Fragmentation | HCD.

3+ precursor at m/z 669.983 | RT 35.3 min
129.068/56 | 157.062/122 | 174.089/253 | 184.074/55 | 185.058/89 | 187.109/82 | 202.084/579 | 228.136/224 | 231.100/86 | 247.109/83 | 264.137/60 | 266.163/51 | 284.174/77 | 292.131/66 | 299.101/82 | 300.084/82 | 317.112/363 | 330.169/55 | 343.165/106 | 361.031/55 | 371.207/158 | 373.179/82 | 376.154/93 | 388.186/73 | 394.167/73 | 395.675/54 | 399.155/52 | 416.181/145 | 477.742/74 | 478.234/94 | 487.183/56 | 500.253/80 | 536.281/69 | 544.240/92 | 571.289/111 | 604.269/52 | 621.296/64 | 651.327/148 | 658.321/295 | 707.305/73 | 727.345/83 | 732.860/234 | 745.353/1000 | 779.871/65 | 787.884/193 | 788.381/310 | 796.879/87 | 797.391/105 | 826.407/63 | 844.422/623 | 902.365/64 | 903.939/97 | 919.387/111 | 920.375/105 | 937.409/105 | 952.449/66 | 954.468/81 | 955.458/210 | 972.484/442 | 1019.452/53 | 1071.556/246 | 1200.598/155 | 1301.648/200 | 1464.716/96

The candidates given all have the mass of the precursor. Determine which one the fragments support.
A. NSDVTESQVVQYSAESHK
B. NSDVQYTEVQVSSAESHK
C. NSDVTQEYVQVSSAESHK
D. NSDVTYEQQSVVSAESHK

Result: B, NSDVQYTEVQVSSAESHK.

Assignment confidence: 99%
Peak labels: [(174.089, "a2"), (184.074, "b2-H2O"), (185.058, "b2-NH3"), (187.109, "int VS"), (202.084, "b2"), (228.136, "int VQ"), (231.100, "int TE"), (264.137, "int QY-CO"), (266.163, "y2-H2O"), (284.174, "y2"), (292.131, "int QY"), (299.101, "b3-H2O"), (300.084, "b3-NH3"), (317.112, "b3"), (330.169, "int TEV"), (343.165, "int DVQ"), (371.207, "y3"), (373.179, "y7^2"), (376.154, "int YTE-H2O"), (388.186, "a4"), (394.167, "int YTE"), (399.155, "b4-NH3"), (416.181, "b4"), (477.742, "y9-H2O^2"), (478.234, "y9-NH3^2"), (500.253, "y4"), (536.281, "y10^2"), (544.240, "b5"), (571.289, "y5"), (651.327, "y12^2"), (658.321, "y6"), (707.305, "b6"), (727.345, "y7-H2O"), (732.860, "y13^2"), (745.353, "y7"), (787.884, "y14-H2O^2"), (788.381, "y14-NH3^2"), (826.407, "y8-H2O"), (844.422, "y8"), (903.939, "y16^2"), (919.387, "b8-H2O"), (920.375, "b8-NH3"), (937.409, "b8"), (954.468, "y9-H2O"), (955.458, "y9-NH3"), (972.484, "y9"), (1019.452, "b9-NH3"), (1071.556, "y10"), (1200.598, "y11"), (1301.648, "y12"), (1464.716, "y13")]